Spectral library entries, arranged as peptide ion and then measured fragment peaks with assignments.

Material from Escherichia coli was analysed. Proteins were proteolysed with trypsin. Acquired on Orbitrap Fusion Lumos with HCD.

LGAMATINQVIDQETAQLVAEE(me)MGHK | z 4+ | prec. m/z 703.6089
171.113 5 b2
178.287 52
229.119 4 int ID
242.150 7 b3
243.109 6 int NQ
244.093 3 int DQ
297.192 3
341.195 3 y3
357.178 3 int IDQ
373.191 5 b4
386.706 5
395.219 4
444.229 8 b5
450.736 20
472.235 3 y4
486.272 7
500.270 20
527.266 8 b6-H2O
545.277 5 b6
556.812 8
567.272 4 y15+++
604.967 9 y16+++
615.292 4 y5
637.990 4 y17+++
640.351 7 b7-H2O
656.365 3
658.361 9 b7
664.339 13 y12++
674.670 4
699.106 4 parent-H2O++++
699.355 7 parent-NH3++++
699.603 11 parent-NH3++++ M+1
718.691 10 y19+++
728.861 10 y13++
744.339 4 y6
745.412 6
759.464 3
784.382 11 y14-NH3++
790.403 6
792.890 16 y14++
814.082 6
815.374 13 y7
841.400 3 y15-H2O++
841.893 6 y15-NH3++
844.478 5
850.404 65 y15++
857.760 4
882.454 8 b9-H2O
883.440 5 b9-NH3
897.943 6 y16-H2O++
900.464 31 b9
906.946 100 y16++
914.443 14 y8
915.518 5
956.480 24 y17++
981.520 5 b10-H2O
982.508 5 b10-NH3
999.531 19 b10
1020.512 5 y18++
1027.529 5 y9
1077.529 4 y19++
1155.585 7 y10
1226.628 5 y11
1327.674 5 y12
Confidence: 85%